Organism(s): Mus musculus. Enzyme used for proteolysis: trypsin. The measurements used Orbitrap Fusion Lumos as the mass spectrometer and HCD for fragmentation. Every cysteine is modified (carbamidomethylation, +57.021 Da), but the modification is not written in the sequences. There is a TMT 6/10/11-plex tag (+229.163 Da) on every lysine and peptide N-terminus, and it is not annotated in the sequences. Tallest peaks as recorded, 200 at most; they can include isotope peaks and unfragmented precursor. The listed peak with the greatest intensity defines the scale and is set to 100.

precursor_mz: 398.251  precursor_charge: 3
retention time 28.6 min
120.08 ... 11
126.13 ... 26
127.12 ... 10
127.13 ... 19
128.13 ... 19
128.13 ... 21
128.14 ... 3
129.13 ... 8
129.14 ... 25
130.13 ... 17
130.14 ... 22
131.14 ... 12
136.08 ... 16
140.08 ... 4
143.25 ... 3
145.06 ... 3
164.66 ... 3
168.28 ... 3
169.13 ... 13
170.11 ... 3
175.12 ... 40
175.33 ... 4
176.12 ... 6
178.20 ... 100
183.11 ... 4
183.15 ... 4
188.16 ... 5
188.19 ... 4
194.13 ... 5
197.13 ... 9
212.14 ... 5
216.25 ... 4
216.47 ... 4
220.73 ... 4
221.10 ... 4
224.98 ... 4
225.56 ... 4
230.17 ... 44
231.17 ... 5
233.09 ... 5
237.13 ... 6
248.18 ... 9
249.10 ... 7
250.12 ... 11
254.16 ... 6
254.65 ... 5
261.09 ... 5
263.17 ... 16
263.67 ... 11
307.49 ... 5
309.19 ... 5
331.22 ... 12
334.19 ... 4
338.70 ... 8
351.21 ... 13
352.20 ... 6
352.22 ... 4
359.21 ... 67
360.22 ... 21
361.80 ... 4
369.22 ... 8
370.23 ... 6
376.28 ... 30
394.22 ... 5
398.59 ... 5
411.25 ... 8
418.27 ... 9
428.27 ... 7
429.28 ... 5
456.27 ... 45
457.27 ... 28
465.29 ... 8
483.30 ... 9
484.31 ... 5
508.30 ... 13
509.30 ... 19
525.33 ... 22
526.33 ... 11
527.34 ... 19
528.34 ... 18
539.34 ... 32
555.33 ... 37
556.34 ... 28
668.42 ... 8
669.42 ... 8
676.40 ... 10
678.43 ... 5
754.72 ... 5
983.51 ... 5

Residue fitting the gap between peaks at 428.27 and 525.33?
The residue mass of proline (P) is 97.05, which matches the gap of 97.06.

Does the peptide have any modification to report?
No.

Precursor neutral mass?
Subtract 1.00728 from the m/z and multiply the result by 3: 1191.731 Da.

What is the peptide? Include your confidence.
EPVLPPRR, 99%

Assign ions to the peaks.
ion	m/z
y1	175.12
y2	331.22
y3	428.27
y4	525.33
y4++	263.17
b1	359.21
b2	456.27
b3	555.33
b4	668.42
y3-NH3	411.25
y4-NH3	508.30
y4-NH3++	254.65
a3	527.34
int(PPR)	351.21
tag ion	230.17
reporter ion	126.13
reporter ion	127.12
reporter ion	127.13
reporter ion	128.13
reporter ion	128.13
reporter ion	128.14
reporter ion	129.13
reporter ion	129.14
reporter ion	130.13
reporter ion	130.14
reporter ion	131.14
y1 13C	176.12
tag ion 13C	231.17
y4++ 13C	263.67
int(PPR) 13C	352.22
b1 13C	360.22
b2 13C	457.27
y4 13C	526.33
b3 13C	556.34